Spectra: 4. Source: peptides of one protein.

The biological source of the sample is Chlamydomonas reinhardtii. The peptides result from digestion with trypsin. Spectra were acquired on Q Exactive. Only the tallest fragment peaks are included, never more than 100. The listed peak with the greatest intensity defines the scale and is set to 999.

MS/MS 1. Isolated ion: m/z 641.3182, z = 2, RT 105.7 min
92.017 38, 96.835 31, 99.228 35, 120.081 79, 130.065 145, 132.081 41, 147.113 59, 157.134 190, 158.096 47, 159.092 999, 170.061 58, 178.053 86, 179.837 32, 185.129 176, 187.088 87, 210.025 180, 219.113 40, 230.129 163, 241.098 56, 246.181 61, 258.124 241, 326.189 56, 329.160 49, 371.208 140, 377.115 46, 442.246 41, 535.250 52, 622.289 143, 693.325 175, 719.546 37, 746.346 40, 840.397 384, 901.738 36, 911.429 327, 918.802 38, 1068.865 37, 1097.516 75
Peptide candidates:
* LAWAFASC(cam)EVK (99%)
Fragment ions: 147.113: y1; 246.181: y2; 535.250: y4; 622.289: y5; 693.325: y6; 840.397: y7; 911.429: y8; 1097.516: y9; 185.129: b2; 371.208: b3; 442.246: b4; 157.134: a2; 219.113: AF internal; 230.129: AW-CO internal; 258.124: AW internal; 329.160: AWA internal; 377.115: SC(cam)E internal; 120.081: F immonium; 159.092: W immonium

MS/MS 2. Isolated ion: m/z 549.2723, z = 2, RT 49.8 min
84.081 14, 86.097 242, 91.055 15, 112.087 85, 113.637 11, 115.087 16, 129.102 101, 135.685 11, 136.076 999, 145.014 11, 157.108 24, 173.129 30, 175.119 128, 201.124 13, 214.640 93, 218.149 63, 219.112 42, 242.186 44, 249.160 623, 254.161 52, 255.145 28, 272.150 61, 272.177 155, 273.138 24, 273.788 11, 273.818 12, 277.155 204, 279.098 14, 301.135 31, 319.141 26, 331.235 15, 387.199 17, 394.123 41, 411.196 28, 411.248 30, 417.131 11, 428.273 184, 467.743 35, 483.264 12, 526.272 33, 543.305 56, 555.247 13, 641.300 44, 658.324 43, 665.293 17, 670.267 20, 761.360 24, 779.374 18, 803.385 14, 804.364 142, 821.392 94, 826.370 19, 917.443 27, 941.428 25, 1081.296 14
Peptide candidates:
* YLYDDRPR (99%)
Fragment ions: 175.119: y1; 272.177: y2; 428.273: y3; 543.305: y4; 272.150: y4^2; 658.324: y5; 821.392: y6; 411.196: y6^2; 467.743: y7^2; 277.155: b2; 555.247: b4; 670.267: b5; 826.370: b6; 157.108: y1-H2O; 254.161: y2-H2O; 255.145: y2-NH3; 411.248: y3-NH3; 526.272: y4-NH3; 641.300: y5-NH3; 803.385: y6-H2O; 804.364: y6-NH3; 917.443: y7-NH3; 249.160: a2; 279.098: YD internal; 394.123: YDD internal; 86.097: L/I immonium; 112.087: R-NH3 immonium; 136.076: Y immonium

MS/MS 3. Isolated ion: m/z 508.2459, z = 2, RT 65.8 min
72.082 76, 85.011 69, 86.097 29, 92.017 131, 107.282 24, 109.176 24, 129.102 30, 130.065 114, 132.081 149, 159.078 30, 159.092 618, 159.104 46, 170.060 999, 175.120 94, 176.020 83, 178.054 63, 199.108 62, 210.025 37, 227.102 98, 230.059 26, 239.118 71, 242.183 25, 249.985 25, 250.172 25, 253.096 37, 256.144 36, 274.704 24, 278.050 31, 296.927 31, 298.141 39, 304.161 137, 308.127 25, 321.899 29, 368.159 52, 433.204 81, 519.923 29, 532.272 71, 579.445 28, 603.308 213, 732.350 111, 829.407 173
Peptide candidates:
* WPEAVEER (99%)
Fragment ions: 175.120: y1; 304.161: y2; 433.204: y3; 532.272: y4; 603.308: y5; 732.350: y6; 829.407: y7; 256.144: a2; 298.141: PEA internal; 72.082: V immonium; 159.092: W immonium

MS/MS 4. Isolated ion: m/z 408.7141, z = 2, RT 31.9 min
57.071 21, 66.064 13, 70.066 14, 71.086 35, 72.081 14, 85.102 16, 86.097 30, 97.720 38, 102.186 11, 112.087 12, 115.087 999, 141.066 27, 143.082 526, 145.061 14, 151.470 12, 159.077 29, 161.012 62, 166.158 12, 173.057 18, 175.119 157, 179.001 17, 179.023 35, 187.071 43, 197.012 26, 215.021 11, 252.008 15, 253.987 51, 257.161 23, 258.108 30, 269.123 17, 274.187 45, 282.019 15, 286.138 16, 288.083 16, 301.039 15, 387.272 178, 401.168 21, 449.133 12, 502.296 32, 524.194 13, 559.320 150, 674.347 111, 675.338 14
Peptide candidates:
* AADGDLVR (99%)
Fragment ions: 175.119: y1; 274.187: y2; 387.272: y3; 502.296: y4; 559.320: y5; 674.347: y6; 143.082: b2; 258.108: b3; 257.161: y2-NH3; 115.087: a2; 145.061: DG-CO internal; 159.077: AD-CO internal; 173.057: DG internal; 187.071: AD internal; 286.138: GDL internal; 288.083: DGD internal; 401.168: DGDL internal; 72.081: V immonium; 86.097: L/I immonium; 112.087: R-NH3 immonium

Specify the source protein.
Uncharacterized protein (CHLRE_03g145867v5, A0A2K3DVD3).

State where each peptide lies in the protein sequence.
LAWAFASCEVK (309-319), YLYDDRPR (388-395), AADGDLVR (735-742), WPEAVEER (800-807).

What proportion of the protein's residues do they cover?
Coverage = 35/876 residues = 4%.